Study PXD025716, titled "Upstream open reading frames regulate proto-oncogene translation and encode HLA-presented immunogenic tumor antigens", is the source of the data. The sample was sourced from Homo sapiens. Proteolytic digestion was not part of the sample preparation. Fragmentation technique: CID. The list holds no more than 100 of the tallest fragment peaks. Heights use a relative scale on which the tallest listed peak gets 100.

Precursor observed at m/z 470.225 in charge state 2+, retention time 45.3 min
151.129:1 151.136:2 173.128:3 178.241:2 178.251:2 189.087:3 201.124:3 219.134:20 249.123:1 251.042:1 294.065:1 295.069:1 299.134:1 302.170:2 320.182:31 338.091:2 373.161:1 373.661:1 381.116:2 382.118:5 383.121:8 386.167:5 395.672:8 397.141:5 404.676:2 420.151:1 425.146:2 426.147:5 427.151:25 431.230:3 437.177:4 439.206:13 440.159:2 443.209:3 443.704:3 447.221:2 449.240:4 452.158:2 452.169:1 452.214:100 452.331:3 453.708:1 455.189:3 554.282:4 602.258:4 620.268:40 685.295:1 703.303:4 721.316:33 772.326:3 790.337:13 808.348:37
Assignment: SPNSSFTSL
Probability: 99%
Mods: none | Backbone bonds with an ion: 5 of 8 | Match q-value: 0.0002 | Protein: Hematopoietically-expressed homeobox protein HHEX (HHEX, Q03014) | Location: 53-61 | Residues the ladder does not order: S1-N3, S5-F6
Peak identities: 189.087: int. TS, 201.124: y2-H2O, 219.134: y2, 249.123: int. FT, 299.134: b3, 302.170: y3-H2O, 320.182: y3, 386.167: b4, 449.240: y4-H2O, 455.189: b5-H2O, 554.282: y5, 602.258: b6-H2O, 620.268: b6, 703.303: b7-H2O, 721.316: b7, 790.337: b8-H2O, 808.348: b8